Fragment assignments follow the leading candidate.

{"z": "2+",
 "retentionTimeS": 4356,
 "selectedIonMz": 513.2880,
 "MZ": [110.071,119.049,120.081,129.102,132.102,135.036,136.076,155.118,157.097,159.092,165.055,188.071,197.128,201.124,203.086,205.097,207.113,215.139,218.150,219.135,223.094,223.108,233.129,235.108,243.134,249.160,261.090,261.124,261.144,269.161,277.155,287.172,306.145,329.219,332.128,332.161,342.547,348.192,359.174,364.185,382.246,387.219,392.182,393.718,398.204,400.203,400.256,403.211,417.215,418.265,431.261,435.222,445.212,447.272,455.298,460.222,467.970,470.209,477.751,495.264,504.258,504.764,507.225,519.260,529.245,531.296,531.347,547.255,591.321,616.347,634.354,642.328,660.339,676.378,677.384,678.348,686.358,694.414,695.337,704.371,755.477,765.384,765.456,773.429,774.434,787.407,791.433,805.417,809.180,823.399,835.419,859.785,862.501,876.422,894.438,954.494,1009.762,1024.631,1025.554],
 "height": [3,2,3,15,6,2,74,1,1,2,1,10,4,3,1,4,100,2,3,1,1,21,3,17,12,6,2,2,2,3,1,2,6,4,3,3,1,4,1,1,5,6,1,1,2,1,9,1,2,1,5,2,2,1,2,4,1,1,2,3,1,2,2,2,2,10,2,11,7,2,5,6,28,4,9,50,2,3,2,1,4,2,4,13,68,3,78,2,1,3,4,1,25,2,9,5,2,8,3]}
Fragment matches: y2 (218.150) | y4 (418.265) | y5 (531.347) | y6 (694.414) | y7 (765.456) | y8 (862.501) | b2 (261.124) | b3 (332.161) | b6 (695.337) | y2-NH3 (201.124) | y4-H2O (400.256) | y6-NH3 (677.384) | a2 (233.129) | imm. Y (136.076)
Candidate: YPAYISIKA [very high, 99%]
Chemical formula: C50H76N10O13 | Calculated monoisotopic mass: 1024.5593 Da | Mass error: +2.1 ppm | Bonds covered: 7 of 8 | Taxon: Homo sapiens

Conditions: Organism: Homo sapiens. The sample: material: primary tumor tissue (colon); clinical group: colorectal adenocarcinoma; extract: HLA class I peptides (W6/32 immunoprecipitation). Was there a digestion step? No, the peptides were measured without protease treatment. Measured on Orbitrap Ascend.